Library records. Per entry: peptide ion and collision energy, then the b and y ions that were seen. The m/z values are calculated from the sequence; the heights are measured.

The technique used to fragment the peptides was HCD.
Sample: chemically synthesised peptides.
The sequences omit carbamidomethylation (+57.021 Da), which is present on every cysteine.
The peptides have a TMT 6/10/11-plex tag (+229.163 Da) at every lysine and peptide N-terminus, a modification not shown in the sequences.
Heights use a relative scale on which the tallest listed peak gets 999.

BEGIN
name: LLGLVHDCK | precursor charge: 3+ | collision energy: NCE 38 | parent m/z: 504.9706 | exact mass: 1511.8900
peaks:
343.254   140 (b1);
376.276   190 (y1);
394.700   679 (y4++);
431.789   70 (b6++);
444.234   60 (y5++);
456.338   110 (b2);
489.303   140 (b7++);
500.776   10 (y6++);
513.360   649 (b3);
529.287   30 (y7++);
536.306   689 (y2);
569.318   10 (b8++);
585.829   50 (y8++);
626.444   999 (b4);
651.333   889 (y3);
725.512   549 (b5);
788.392   250 (y4);
862.571   10 (b6);
887.461   30 (y5);
977.598   10 (b7);
1057.566   10 (y7)
END

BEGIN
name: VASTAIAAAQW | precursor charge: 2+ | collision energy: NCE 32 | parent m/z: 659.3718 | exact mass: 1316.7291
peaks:
205.097   120 (y1);
329.239   110 (b1);
333.156   90 (y2);
400.276   90 (b2);
487.308   110 (b3);
588.355   410 (b4);
772.477   999 (b6);
843.514   999 (b7);
914.551   819 (b8);
985.588   490 (b9);
1113.646   110 (b10)
END

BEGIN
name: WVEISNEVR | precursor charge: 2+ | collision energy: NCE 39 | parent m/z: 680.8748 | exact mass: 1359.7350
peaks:
175.119   911 (y1);
274.187   999 (y2);
403.230   59 (y3);
416.250   558 (b1);
515.318   323 (b2);
517.273   59 (y4);
604.305   118 (y5);
644.361   676 (b3);
717.389   353 (y6);
757.445   206 (b4);
844.477   176 (b5);
846.432   176 (y7);
945.500   264 (y8);
958.520   147 (b6);
1087.562   206 (b7)
END

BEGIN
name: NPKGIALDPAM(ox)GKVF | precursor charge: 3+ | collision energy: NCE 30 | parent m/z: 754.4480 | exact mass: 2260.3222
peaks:
344.213   60 (b1);
399.766   10 (b3++);
428.276   10 (b4++);
484.818   80 (b5++);
497.783   60 (y7++);
520.337   90 (b6++);
576.879   90 (b7++);
634.392   999 (b8++);
679.434   40 (y4);
682.919   10 (b9++);
718.437   50 (b10++);
791.955   10 (b11++);
826.469   20 (y5);
959.565   20 (y14++);
994.559   150 (y7);
1039.666   10 (b6);
1109.586   20 (y8);
1152.750   10 (b7);
1267.777   50 (b8)
END

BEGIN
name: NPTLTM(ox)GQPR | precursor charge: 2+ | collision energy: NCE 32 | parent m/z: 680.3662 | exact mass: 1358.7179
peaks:
175.119   40 (y1);
272.172   100 (y2);
344.213   999 (b1);
400.230   20 (y3);
441.266   30 (b2);
457.252   60 (y4);
508.763   40 (y9++);
542.314   80 (b3);
604.287   10 (y5);
655.398   130 (b4);
705.335   40 (y6);
756.445   100 (b5);
818.419   30 (y7);
903.481   30 (b6);
919.467   30 (y8);
960.502   30 (b7);
1016.519   440 (y9);
1088.561   140 (b8);
1185.614   10 (b9)
END

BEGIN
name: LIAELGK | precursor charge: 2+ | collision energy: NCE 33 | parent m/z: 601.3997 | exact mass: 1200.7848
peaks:
343.254   999 (b1);
376.276   120 (y1);
433.297   440 (y2);
456.338   619 (b2);
527.375   270 (b3);
546.381   390 (y3);
656.418   380 (b4);
675.424   250 (y4);
746.461   509 (y5);
769.502   150 (b5);
826.524   50 (b6);
859.545   390 (y6)
END

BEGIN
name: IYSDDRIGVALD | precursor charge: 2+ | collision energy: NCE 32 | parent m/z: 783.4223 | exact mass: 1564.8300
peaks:
247.129   100 (y2);
318.166   30 (y3);
343.254   649 (b1);
490.256   230 (b6++);
506.318   140 (b2);
546.798   60 (b7++);
575.309   90 (b8++);
593.350   70 (b3);
624.843   150 (b9++);
660.361   679 (b10++);
708.377   999 (b4);
716.904   959 (b11++);
743.441   659 (y7);
823.404   410 (b5);
858.468   889 (y8);
1060.527   110 (y10);
1223.590   350 (y11);
1319.716   40 (b10)
END

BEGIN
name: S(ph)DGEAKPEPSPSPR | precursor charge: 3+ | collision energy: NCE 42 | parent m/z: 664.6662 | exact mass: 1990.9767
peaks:
175.119   270 (y1);
272.172   140 (y2);
397.169   50 (b1);
456.257   150 (y4);
512.195   110 (b2);
543.289   50 (y5);
563.781   180 (b6++);
612.351   100 (y9++);
640.341   999 (y6);
647.869   170 (y10++);
676.829   100 (b8++);
698.260   50 (b4);
712.391   40 (y11++);
725.355   30 (b9++);
740.901   300 (y12++);
798.415   100 (y13++);
866.437   430 (y8)
END

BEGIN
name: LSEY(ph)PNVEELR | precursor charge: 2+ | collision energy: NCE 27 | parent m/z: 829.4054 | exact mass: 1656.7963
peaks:
175.119   579 (y1);
288.203   809 (y2);
343.254   999 (b1);
417.246   360 (y3);
430.286   240 (b2);
546.288   230 (y4);
559.329   350 (b3);
645.357   80 (y5);
802.359   340 (b4);
856.452   320 (y7);
1013.454   130 (b6);
1099.482   170 (y8);
1112.523   290 (b7);
1241.565   290 (b8);
1315.557   609 (y10);
1370.608   400 (b9);
1483.692   190 (b10)
END